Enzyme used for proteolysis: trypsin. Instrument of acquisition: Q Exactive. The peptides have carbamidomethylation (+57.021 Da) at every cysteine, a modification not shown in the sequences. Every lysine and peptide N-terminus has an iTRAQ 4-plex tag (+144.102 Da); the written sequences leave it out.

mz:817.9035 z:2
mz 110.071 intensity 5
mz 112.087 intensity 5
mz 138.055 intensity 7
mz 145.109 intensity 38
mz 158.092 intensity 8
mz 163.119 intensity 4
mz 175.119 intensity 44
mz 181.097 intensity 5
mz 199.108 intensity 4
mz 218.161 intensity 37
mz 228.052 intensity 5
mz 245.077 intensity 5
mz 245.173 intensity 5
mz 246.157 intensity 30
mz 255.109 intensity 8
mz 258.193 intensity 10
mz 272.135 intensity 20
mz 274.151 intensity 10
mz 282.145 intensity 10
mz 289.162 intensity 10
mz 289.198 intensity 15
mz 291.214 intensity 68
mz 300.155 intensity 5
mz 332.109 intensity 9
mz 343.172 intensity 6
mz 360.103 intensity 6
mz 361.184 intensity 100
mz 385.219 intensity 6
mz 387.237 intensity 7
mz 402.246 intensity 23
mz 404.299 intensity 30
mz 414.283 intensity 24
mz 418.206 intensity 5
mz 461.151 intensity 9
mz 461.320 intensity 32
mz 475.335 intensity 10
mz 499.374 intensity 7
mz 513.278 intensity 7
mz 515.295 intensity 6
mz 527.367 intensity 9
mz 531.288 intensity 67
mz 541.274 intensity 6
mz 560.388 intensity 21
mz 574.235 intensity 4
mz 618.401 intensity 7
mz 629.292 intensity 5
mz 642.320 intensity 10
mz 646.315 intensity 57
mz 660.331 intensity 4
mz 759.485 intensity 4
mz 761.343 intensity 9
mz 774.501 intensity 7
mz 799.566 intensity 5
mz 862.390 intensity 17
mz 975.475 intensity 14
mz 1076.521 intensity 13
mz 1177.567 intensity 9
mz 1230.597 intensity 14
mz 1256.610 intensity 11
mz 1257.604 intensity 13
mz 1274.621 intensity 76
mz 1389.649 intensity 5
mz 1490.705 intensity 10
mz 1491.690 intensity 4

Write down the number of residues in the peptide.
Its length is 13 residues.

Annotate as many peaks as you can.
y1 +R 175.12
y2 +N 289.16
y3 +I 402.25
y4 +E 531.29
y5 +D 646.32
y6 +D 761.34
y7 +T 862.39
y8 +L 975.48
y9 +T 1076.52
y10 +T 1177.57
y11 +P 1274.62
y12 +D 1389.65
b1 +T 246.16
b2 +D 361.18
b5 +PTT 660.33
y1-NH3 158.09
y2-NH3 272.14
y3-NH3 385.22
y4-H2O 513.28
y5-NH3 629.29
y11-H2O 1256.61
y11-NH3 1257.60
b2-H2O 343.17
b4-H2O 541.27
b5-H2O 642.32
a1 218.16
internal PT-H2O 181.10
internal PT 199.11
internal DE 245.08
internal PTT-H2O 282.15
internal PTT 300.16
internal TDD 332.11
internal DDE 360.10
internal TDDE 461.15
immonium R-NH3 112.09
tag ion 145.11

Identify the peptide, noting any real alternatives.
TDPTTLTDDEINR
Confidence: very strong, 99%